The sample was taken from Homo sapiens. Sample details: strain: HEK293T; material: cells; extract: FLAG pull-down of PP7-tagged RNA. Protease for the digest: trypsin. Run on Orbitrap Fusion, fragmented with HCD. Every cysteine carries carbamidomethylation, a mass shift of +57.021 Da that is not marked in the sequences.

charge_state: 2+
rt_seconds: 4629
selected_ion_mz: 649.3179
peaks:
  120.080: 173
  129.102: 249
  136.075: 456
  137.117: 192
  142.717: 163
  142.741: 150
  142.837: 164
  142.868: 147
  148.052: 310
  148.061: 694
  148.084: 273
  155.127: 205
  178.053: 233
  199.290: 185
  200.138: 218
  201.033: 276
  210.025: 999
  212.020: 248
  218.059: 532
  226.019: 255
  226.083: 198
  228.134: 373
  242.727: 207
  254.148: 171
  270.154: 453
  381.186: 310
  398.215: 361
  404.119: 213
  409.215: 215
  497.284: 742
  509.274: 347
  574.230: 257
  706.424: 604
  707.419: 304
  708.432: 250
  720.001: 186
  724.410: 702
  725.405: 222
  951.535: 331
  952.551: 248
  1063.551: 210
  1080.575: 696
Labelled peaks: y4 (497.284), y6 (724.410), y9 (1080.575), b2 (218.059), y2 (270.154), y3 (398.215), y8 (951.535), y3-NH3 (381.186), b5 (574.230), y9-NH3 (1063.551), y1 (155.127), y1-H2O (137.117)
ID: GCENLNIVQDK[Label:13C(6)15N(2)]
Estimated probability: 0.75
Close rivals: GCENLNLVQDK[Label:13C(6)15N(2)] (prob. 0.25)
Neutral mass: 1296.621 Da